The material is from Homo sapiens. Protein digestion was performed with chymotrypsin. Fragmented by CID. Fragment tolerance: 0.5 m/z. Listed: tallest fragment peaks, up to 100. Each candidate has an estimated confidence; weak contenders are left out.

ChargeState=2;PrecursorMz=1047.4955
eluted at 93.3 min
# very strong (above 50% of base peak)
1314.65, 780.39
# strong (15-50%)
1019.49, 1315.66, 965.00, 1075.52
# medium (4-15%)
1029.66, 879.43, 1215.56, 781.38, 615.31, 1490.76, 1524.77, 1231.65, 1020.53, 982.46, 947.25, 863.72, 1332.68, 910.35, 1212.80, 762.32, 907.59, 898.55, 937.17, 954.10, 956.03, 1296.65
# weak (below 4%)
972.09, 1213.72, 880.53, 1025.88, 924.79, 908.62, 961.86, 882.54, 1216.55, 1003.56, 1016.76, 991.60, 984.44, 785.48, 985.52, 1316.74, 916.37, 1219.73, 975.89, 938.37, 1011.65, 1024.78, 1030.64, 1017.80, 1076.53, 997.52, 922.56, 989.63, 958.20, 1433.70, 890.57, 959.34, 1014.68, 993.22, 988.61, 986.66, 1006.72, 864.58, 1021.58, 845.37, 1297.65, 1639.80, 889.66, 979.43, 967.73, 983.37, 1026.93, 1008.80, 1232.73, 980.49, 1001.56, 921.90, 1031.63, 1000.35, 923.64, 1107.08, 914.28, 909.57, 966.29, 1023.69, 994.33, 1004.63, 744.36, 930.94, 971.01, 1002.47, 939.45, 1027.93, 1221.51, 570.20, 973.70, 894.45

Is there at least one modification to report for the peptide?
Yes. To be listed: carbamidomethylation on C4.

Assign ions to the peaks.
[(570.20, "y5"), (780.39, "y7"), (879.43, "y8"), (1075.52, "y10"), (1231.65, "y11"), (1332.68, "y12"), (1433.70, "y13"), (1490.76, "y14"), (1019.49, "b9"), (1215.56, "b11"), (1314.65, "b12"), (1524.77, "b14"), (1639.80, "b15"), (965.00, "b18(2+)"), (744.36, "b7-H2O"), (845.37, "b8-H2O"), (1296.65, "b12-H2O"), (781.38, "y7 iso1"), (880.53, "y8 iso1"), (1020.53, "b9 iso1"), (1076.53, "y10 iso1"), (1216.55, "b11 iso1"), (1232.73, "y11 iso1")]

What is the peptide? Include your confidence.
SNEC[Carbamidomethyl]LGTTRPVVPIDSSDF
Estimated confidence: high, 99%

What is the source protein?
Peptidyl-glycine alpha-amidating monooxygenase (PAM, P19021), residues 39 to 57.

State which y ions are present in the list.
y5, y7, y8, y10, y11, y12, y13 and y14.

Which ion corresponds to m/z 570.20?
The m/z 570.20 peak is y5, meaning the last 5 residues (DSSDF), charge 1+.